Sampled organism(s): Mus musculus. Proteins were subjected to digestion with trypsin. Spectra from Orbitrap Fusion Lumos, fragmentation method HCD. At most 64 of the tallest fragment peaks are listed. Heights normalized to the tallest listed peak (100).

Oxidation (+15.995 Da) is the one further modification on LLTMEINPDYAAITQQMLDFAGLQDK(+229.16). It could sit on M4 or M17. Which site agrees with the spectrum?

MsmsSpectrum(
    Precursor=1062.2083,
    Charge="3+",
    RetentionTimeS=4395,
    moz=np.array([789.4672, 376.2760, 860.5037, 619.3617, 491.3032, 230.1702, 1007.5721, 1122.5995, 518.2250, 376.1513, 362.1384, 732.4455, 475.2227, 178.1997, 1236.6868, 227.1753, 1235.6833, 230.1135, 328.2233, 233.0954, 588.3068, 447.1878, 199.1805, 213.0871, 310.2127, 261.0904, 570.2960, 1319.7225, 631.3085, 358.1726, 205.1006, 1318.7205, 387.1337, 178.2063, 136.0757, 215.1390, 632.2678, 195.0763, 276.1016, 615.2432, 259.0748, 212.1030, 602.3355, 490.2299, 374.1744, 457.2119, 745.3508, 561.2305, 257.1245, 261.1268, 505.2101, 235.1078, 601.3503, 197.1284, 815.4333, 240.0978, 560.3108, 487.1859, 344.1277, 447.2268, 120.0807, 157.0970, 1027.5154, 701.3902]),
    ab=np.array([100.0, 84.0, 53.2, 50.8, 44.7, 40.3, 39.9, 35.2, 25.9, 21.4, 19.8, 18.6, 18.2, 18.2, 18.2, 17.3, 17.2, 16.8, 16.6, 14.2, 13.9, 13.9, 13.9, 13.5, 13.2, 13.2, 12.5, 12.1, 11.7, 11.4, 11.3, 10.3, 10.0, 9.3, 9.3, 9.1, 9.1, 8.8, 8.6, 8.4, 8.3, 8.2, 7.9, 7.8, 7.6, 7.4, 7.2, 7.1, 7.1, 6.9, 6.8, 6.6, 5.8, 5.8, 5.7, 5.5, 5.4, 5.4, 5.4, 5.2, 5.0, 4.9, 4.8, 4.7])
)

It sits on M17: LLTMEINPDYAAITQQM(+15.99)LDFAGLQDK(+229.16). Ion(s) b5 at 588.3068, b7 at 815.4333 and b9 at 1027.5154: match for M17, no match for M4.

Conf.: confident, 99%
Peak assignments:
120.0807  imm. F
136.0757  imm. Y
197.1284  internal LT-H2O
199.1805  a2
205.1006  internal TM-CO
212.1030  internal NP
213.0871  internal PD
215.1390  internal LT
227.1753  b2
230.1135  internal TQ
230.1702  cleaved tag
233.0954  internal TM
235.1078  internal YA
257.1245  internal QQ
261.0904  internal ME
261.1268  internal M(+15.99)L
276.1016  internal QM(+15.99)
310.2127  b3-H2O
328.2233  b3
344.1277  internal TME-H2O
358.1726  internal TQQ
362.1384  internal TME
374.1744  internal MEI
376.1513  internal PDY
376.2760  y1
447.1878  internal PDYA
447.2268  internal LDFA
475.2227  internal LTME
491.3032  y2
505.2101  internal TQQM(+15.99)
518.2250  internal PDYAA
560.3108  a5
570.2960  b5-H2O
588.3068  b5
601.3503  y3-H2O
602.3355  y3-NH3
619.3617  y3
631.3085  internal PDYAAI
701.3902  b6
732.4455  y4
789.4672  y5
815.4333  b7
860.5037  y6
1007.5721  y7
1027.5154  b9
1122.5995  y8
1235.6833  y9
1236.6868  y9 iso1
1318.7205  y10-CH4SO
1319.7225  y10-CH4SO iso1